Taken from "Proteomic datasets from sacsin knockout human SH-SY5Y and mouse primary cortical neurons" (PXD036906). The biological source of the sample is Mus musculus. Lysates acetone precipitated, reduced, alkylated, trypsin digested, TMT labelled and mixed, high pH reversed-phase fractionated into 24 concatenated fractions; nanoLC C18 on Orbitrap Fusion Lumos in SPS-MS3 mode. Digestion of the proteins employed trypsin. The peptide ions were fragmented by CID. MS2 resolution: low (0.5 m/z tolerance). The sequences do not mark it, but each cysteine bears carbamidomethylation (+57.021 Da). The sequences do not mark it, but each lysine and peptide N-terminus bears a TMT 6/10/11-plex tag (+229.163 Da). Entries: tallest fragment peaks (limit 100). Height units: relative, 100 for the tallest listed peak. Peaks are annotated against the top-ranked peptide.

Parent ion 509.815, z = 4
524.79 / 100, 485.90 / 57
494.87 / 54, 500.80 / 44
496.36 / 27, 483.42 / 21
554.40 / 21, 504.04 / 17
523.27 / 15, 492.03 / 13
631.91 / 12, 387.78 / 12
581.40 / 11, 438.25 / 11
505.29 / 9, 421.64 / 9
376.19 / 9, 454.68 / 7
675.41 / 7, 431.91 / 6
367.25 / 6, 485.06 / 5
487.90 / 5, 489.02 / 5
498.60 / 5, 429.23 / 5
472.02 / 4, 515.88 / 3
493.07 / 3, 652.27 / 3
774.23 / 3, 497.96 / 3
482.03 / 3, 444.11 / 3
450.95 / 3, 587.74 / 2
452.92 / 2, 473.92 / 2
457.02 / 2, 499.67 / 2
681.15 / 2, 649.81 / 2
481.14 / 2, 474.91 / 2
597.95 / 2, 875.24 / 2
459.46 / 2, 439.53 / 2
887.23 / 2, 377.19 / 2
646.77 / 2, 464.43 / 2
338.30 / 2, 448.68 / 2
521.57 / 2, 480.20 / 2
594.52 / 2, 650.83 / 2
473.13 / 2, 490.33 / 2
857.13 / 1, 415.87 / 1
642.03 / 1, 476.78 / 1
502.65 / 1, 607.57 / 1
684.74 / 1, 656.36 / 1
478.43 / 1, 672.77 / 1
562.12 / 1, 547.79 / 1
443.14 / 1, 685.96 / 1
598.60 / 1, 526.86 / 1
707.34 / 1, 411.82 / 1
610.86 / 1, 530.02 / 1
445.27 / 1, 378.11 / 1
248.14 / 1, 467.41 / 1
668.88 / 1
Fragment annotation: 376.19 (y1 +K) | 367.25 (y2²⁺ +K) | 431.91 (y3²⁺ +E) | 496.36 (y4²⁺ +E) | 524.79 (y5²⁺ +G) | 581.40 (y6²⁺ +I) | 631.91 (y7²⁺ +T) | 421.64 (y7³⁺) | 675.41 (b4) | 438.25 (b6²⁺ +VT) | 494.87 (b7²⁺ +I) | 523.27 (b8²⁺ +G) | 485.90 (b7-H2O²⁺) | 377.19 (y1 isotope)
What it could be:
1. QFGIVTIGEEKK 99%
Chemical formula: C85[13C]12H161N18[15N]3O25; Intensity explained: 54%; Backbone bonds with an ion: 8 of 11; From protein: Neuronal membrane glycoprotein M6-a (Gpm6a, P35802); Taxon: Mus musculus; Stretches of unproven order: Q1-I4